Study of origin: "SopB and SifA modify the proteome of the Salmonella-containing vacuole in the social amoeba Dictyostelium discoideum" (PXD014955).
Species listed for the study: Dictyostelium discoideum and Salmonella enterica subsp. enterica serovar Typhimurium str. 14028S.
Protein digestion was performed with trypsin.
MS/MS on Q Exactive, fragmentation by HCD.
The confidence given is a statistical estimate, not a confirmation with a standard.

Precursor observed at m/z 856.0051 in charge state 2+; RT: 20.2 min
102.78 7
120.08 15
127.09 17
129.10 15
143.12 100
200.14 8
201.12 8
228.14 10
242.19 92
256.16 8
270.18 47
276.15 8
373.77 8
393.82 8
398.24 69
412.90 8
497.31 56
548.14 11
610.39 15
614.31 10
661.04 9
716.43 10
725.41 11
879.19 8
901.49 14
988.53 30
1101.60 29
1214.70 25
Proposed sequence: (+57.02)-IVQVLLSGQDILVEK (medium)
Observed mass: 1709.996 Da
Fragment matches: 129.10 y1-H2O | 143.12 a1 | 200.14 VQ-CO internal | 201.12 LS internal | 228.14 VQ internal | 242.19 a2 | 270.18 b2 | 276.15 y2 | 398.24 b3 | 497.31 b4 | 610.39 b5 | 901.49 y8 | 988.53 y9 | 1101.60 y10 | 1214.70 y11